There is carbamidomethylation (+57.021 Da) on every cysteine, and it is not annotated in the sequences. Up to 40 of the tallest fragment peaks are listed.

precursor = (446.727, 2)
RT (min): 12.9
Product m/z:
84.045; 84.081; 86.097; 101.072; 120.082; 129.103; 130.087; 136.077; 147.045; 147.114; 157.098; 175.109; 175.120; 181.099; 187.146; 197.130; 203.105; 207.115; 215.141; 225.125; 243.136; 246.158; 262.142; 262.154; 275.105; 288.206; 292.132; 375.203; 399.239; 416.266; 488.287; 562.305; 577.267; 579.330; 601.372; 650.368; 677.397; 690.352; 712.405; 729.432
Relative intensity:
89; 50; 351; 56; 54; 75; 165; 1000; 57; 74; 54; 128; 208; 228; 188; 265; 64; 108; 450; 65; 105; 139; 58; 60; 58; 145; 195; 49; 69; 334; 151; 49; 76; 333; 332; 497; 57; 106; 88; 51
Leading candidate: TTLEWDK
Estimated probability: 0.95
Matched intensity: 18%; Bond coverage: 4 of 6; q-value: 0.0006; From protein: UTP--glucose-1-phosphate uridylyltransferase (UGP1, P32861); Position in protein: 70-76
Matched peaks:
E-H2O immonium	84.045
K-NH3 immonium	84.081
L/I immonium	86.097
y1-H2O	129.103
y1-NH3	130.087
y1	147.114
a2	175.109
b2	203.105
y2	262.142
y4	577.267
y5	690.352

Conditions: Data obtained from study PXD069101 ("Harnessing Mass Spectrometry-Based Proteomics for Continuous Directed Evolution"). Sampled organism(s): Saccharomyces cerevisiae. The digestion used trypsin. Dissociation method: HCD.